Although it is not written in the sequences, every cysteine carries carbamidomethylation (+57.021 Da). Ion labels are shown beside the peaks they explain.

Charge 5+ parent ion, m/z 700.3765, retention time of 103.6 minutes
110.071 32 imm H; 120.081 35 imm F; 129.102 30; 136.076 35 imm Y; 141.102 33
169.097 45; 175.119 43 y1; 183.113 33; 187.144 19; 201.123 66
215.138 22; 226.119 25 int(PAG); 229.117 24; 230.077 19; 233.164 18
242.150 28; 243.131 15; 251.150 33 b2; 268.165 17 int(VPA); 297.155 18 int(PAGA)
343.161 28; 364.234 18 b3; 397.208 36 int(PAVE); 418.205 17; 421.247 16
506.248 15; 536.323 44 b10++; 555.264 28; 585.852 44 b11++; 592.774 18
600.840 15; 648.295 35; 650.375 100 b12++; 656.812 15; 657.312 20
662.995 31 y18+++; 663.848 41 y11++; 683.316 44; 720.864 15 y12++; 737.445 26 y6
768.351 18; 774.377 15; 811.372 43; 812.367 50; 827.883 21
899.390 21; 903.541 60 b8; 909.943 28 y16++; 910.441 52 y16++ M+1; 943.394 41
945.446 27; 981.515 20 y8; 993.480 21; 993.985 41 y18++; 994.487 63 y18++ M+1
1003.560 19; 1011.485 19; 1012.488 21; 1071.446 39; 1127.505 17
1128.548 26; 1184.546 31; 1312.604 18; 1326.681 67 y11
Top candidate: LHIKPSQVPAVEVIPAGASYNPTFEDHQALLR (good, 90%)
Mods: none
Chemical formula: C159H249N43O46
Error: -0.2 ppm
Matched intensity: 47%
Backbone bonds with an ion: 13 of 31

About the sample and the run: The origin of the sample is Mus musculus. Protein cleavage by trypsin. Recorded with HCD fragmentation (instrument: Orbitrap Exploris 480).